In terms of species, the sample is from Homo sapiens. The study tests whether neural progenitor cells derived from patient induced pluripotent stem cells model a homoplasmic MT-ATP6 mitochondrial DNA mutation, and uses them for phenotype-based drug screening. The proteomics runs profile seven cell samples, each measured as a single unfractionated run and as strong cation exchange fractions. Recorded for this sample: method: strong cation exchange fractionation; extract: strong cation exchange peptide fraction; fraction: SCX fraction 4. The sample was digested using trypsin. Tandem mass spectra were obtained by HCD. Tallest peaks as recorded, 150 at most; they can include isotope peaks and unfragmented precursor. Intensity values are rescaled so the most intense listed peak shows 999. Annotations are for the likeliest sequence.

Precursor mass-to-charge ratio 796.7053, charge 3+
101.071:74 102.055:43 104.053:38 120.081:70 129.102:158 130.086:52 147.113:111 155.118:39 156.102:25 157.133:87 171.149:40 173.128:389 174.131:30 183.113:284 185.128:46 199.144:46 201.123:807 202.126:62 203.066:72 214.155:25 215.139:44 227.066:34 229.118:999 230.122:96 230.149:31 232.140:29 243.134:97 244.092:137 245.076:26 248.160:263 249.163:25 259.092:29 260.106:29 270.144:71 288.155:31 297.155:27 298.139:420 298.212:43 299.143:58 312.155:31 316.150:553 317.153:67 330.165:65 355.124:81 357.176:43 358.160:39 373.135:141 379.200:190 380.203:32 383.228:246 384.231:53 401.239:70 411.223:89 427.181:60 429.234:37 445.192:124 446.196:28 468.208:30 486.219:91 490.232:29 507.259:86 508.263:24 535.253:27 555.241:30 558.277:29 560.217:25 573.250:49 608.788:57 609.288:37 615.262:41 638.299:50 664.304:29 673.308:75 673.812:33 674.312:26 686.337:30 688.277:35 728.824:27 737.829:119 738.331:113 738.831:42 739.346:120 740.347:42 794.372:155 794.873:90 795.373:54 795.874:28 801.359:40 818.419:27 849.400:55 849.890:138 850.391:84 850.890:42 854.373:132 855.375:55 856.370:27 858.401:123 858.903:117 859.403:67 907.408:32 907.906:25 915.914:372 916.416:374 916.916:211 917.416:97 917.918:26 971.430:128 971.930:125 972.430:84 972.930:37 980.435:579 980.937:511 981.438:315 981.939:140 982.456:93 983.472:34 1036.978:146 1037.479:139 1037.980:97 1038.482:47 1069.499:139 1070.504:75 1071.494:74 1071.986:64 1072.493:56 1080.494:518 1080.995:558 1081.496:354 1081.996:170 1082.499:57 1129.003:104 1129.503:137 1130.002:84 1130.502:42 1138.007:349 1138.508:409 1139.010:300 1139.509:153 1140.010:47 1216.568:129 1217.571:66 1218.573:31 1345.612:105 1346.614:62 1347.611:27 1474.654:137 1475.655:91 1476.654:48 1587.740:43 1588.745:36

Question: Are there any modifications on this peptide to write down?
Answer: Negative.

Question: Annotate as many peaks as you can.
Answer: 147.113 -> y1, 248.160 -> y2, 379.200 -> y3, 507.259 -> y4, 638.299 -> y5, 739.346 -> y6, 854.373 -> y7, 1069.499 -> y9, 535.253 -> y9(2+), 1216.568 -> y10, 608.788 -> y10(2+), 1345.612 -> y11, 1474.654 -> y12, 737.829 -> y12(2+), 1587.740 -> y13, 794.372 -> y13(2+), 858.401 -> y14(2+), 915.914 -> y15(2+), 980.435 -> y16(2+), 1036.978 -> y17(2+), 1080.494 -> y18(2+), 1138.007 -> y19(2+), 229.118 -> b2, 316.150 -> b3, 429.234 -> b4, 558.277 -> b5, 673.308 -> b6, 801.359 -> b7, 129.102 -> y1-H2O, 130.086 -> y1-NH3, 230.149 -> y2-H2O, 490.232 -> y4-NH3, 664.304 -> y11-H2O(2+), 728.824 -> y12-H2O(2+), 849.400 -> y14-H2O(2+), 849.890 -> y14-NH3(2+), 907.408 -> y15-NH3(2+), 971.430 -> y16-H2O(2+), 1071.494 -> y18-H2O(2+), 1129.003 -> y19-H2O(2+), 298.139 -> b3-H2O, 411.223 -> b4-H2O, 201.123 -> a2, 288.155 -> a3, 401.239 -> a4, 203.066 -> int DS, 215.139 -> int LE-CO, 227.066 -> int ED-H2O, 243.134 -> int LE, 244.092 -> int DQ, 245.076 -> int ED, 259.092 -> int EE, 260.106 -> int MQ, 312.155 -> int SLE-H2O, 330.165 -> int SLE, 355.124 -> int EDQ-H2O, 357.176 -> int DQI, 358.160 -> int LED, 373.135 -> int EDQ, 445.192 -> int DSLE, 486.219 -> int LEDQ, 101.071 -> immonium Q, 102.055 -> immonium E, 104.053 -> immonium M, 120.081 -> immonium F, 202.126 -> a2 13C, 230.122 -> b2 13C, 249.163 -> y2 13C, 299.143 -> b3-H2O 13C, 317.153 -> b3 13C, 380.203 -> y3 13C, 446.196 -> int DSLE 13C, 508.263 -> y4 13C, 609.288 -> y10(2+) 13C, 674.312 -> b6 13C, 738.331 -> y12(2+) 13C, 738.831 -> y12(2+) 13C2, 740.347 -> y6 13C, 794.873 -> y13(2+) 13C, 795.373 -> y13(2+) 13C2, 795.874 -> y13(2+) 13C3, 850.391 -> y14-NH3(2+) 13C, 850.890 -> y14-NH3(2+) 13C2, 855.375 -> y7 13C, 856.370 -> y7 13C2, 858.903 -> y14(2+) 13C, 859.403 -> y14(2+) 13C2, 907.906 -> y15-NH3(2+) 13C, 916.416 -> y15(2+) 13C, 916.916 -> y15(2+) 13C2, 917.416 -> y15(2+) 13C3, 971.930 -> y16-H2O(2+) 13C, 972.430 -> y16-H2O(2+) 13C2, 972.930 -> y16-H2O(2+) 13C3, 980.937 -> y16(2+) 13C, 981.438 -> y16(2+) 13C2, 981.939 -> y16(2+) 13C3, 1037.479 -> y17(2+) 13C, 1037.980 -> y17(2+) 13C2, 1038.482 -> y17(2+) 13C3, 1070.504 -> y9 13C, 1080.995 -> y18(2+) 13C, 1081.496 -> y18(2+) 13C2, 1081.996 -> y18(2+) 13C3, 1129.503 -> y19-H2O(2+) 13C, 1130.002 -> y19-H2O(2+) 13C2, 1130.502 -> y19-H2O(2+) 13C3, 1138.508 -> y19(2+) 13C, 1139.010 -> y19(2+) 13C2, 1139.509 -> y19(2+) 13C3, 1217.571 -> y10 13C, 1218.573 -> y10 13C2, 1346.614 -> y11 13C, 1347.611 -> y11 13C2, 1475.655 -> y12 13C, 1476.654 -> y12 13C2, 1588.745 -> y13 13C

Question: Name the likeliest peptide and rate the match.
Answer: IDSLEDQIEEFSKDTMQMTK - 0.99

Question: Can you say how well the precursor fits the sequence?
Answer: By calculation the m/z is 796.7030, which means an error of +2.9 ppm.

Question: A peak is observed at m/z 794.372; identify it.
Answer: Ion: y13(2+). m/z: 794.372. Corresponds to the last 13 residues (IEEFSKDTMQMTK), charge 2+.